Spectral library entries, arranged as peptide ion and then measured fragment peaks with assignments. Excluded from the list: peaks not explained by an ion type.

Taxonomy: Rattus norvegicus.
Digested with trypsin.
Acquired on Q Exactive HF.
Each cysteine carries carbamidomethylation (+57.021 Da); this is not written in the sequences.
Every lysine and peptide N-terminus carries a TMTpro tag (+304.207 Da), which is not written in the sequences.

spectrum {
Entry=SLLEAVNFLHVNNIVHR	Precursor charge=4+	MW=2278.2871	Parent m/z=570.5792
# mass | Abund | label
110.0711 | 32 | Imm-H
120.0807 | 25 | Imm-F
175.1188 | 20 | y1+
214.1185 | 9 | internal VN
305.2143 | 31 | cleaved tag
312.1779 | 9 | y2+
392.2462 | 38 | b1+
411.2461 | 15 | y3+
477.3352 | 14 | a2+
487.3201 | 11 | b2-H2O+
505.3304 | 100 | b2+
618.4139 | 63 | b3+
747.4576 | 53 | b4+
752.4169 | 46 | y6+
818.4938 | 24 | b5+
851.4838 | 54 | y7+
988.5426 | 59 | y8+
1101.6272 | 31 | y9+
1461.8055 | 13 | y12+
1532.8431 | 16 | y13+
}
Assignment confidence: 99%